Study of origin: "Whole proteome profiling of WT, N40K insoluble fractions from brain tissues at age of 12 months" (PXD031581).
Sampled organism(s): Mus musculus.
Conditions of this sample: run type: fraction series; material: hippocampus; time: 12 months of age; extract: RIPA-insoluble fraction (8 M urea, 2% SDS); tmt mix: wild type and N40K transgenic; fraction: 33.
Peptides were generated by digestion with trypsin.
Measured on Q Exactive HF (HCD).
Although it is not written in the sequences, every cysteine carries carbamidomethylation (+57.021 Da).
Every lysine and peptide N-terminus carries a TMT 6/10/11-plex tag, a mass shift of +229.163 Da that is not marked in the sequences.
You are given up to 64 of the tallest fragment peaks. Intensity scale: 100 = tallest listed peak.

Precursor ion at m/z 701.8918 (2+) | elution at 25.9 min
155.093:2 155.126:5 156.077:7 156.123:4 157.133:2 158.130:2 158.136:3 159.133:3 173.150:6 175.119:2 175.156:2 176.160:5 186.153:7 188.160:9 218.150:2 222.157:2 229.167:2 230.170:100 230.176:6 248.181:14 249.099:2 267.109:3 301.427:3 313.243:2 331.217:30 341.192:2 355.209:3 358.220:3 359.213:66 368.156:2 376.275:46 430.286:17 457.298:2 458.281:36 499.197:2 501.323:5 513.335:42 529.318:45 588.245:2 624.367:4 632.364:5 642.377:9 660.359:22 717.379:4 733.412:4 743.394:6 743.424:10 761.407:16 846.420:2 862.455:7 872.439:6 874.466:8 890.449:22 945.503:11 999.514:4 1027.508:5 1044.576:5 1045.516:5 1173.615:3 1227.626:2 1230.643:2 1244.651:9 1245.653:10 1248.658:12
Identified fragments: y1 +K = 376.28 | y2 +H = 513.34 | y3 +E = 642.38 | y4 +T = 743.42 | y5 +M = 874.47 | y6 +A = 945.50 | y7 +V = 1044.58 | b1 +E = 359.21 | b2 +V = 458.28 | b3 +A = 529.32 | b4 +M = 660.36 | b5 +T = 761.41 | b6 +E = 890.45 | b7 +H = 1027.51 | y3-H2O = 624.37 | b5-H2O = 743.39 | b6-H2O = 872.44 | a1 = 331.22 | a2 = 430.29 | a3 = 501.32 | a4 = 632.36 | a5 = 733.41 | a6 = 862.46 | a7 = 999.51 | int EH-H2O = 249.10 | int EH = 267.11 | int TEH = 368.16 | int MTEH = 499.20 | tag ion = 230.17
Rank 1: EVAMTEHK
Probability correct: 99%
Formula: C55[13C]8H105N13[15N]2O18S
Calculated monoisotopic mass: 1401.7692 Da
Error: -0.1 ppm
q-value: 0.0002
Neutral mass: 1401.769 Da